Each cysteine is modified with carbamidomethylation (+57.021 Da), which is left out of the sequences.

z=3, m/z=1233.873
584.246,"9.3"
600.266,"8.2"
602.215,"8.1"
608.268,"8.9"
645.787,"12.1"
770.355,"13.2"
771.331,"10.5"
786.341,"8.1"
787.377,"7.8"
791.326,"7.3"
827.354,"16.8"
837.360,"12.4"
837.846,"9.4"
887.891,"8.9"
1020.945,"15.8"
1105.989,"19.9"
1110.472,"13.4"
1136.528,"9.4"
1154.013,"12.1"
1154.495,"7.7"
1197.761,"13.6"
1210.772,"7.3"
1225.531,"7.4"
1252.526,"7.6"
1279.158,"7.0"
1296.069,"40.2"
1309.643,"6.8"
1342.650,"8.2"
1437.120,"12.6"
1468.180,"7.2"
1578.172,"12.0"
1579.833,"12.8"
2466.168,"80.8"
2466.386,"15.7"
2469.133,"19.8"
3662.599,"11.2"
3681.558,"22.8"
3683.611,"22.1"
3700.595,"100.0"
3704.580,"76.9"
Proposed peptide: GSQGSQGPAGP[Oxidation]P[Oxidation]GP[Oxidation]P[Oxidation]GPP[Oxidation]GPP[Oxidation]GVSGGGYDFGFEGDFYR (25%) or other (75%)
Measured neutral mass: 3698.597 Da
Marked peaks:
mz,ion
600.266,y4
786.341,y6 +EG
1252.526,y10
837.360,y15^2
1154.013,y22^2
1437.120,y28^2
1578.172,y32^2
770.355,b9
827.354,b10 +G
1110.472,b13 +P[Oxidation]P[Oxidation]G
584.246,b7-H2O

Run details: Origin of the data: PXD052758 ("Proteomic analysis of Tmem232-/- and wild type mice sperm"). The specimen is from Mus musculus. Sample conditions: material: sperm from caudal epididymis; time: 8 weeks old; multiplexed genotypes: Tmem232 knockout and wild type. Digestion protease: trypsin. Data were collected on timsTOF Pro. Fragments with a clear isotope pattern were recalculated as singly charged ions.